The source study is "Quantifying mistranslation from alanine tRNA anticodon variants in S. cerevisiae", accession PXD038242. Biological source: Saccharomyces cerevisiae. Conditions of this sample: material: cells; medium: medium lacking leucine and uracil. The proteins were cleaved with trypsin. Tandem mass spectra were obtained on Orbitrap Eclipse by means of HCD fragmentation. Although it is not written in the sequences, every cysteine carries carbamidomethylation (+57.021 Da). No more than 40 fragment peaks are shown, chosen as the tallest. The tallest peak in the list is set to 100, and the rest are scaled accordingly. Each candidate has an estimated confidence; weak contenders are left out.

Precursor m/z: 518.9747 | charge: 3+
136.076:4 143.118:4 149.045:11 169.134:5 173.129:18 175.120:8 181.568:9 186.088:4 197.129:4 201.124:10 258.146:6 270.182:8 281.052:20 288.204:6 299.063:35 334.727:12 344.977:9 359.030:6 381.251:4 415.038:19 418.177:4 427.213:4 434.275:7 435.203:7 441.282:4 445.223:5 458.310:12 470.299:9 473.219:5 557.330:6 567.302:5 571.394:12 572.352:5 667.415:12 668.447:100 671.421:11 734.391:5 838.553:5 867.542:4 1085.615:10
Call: SLVK(+42.01)SCK(+42.01)PLK(+42.01)LR, probable
Mods: acetylation on K4, acetylation on K7 and acetylation on K10 | Calculated mass: 1553.8963 Da | Cleavages seen: 9 of 11 | Protein's organism: Saccharomyces cerevisiae | Measured neutral mass: 1553.902 Da | Order not fixed by the main ion series: S1-L2, V3-K4
Assignments:
- y5, 668.45
- a2, 173.13
- y3, 458.31
- y5++, 334.73
- y4, 571.39
- y8, 1085.62
- b2, 201.12
- b4, 470.30
- y1, 175.12
- internal-VK(+42.01), 270.18
- y2, 288.20
- internal-K(+42.01)S, 258.15
- b5, 557.33
- y6, 838.55
- Imm-K(ac), 143.12
- internal-K(+42.01)PL, 381.25
- internal-K(+42.01)SC, 418.18
- y3-NH3, 441.28